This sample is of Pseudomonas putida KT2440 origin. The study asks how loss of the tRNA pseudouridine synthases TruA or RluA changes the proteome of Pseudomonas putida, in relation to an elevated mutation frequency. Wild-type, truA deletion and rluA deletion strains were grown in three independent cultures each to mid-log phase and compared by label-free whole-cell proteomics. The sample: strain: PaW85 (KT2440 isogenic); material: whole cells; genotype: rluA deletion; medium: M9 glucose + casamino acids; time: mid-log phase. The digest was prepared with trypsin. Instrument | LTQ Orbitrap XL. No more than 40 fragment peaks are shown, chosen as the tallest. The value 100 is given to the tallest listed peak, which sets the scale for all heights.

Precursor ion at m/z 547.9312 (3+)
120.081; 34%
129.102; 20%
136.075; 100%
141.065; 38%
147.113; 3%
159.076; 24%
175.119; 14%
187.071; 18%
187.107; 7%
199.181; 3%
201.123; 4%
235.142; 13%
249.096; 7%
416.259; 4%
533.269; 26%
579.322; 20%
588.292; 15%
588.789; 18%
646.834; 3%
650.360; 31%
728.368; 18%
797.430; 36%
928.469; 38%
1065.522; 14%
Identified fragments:
  416.259 y3+ +LRQ
  579.322 y4+ +Y
  650.360 y5+ +A
  797.430 y6+ +F
  928.469 y7+ +M
  1065.522 y8+ +H
  533.269 y8++
  646.834 y10++ +VQ
  728.368 y11++ +Y
  187.071 b2+ +AD
  588.789 y9-NH3++
  159.076 a2+
  120.081 immonium F
  136.075 immonium Y
Assignment: ADYVQHMFAYLRQ [very high, 99%]
Modified residues: none; Error: -3.1 ppm; Intensity explained: 76%; Backbone bonds with an ion: 8 of 12; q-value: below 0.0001; Organism: Pseudomonas putida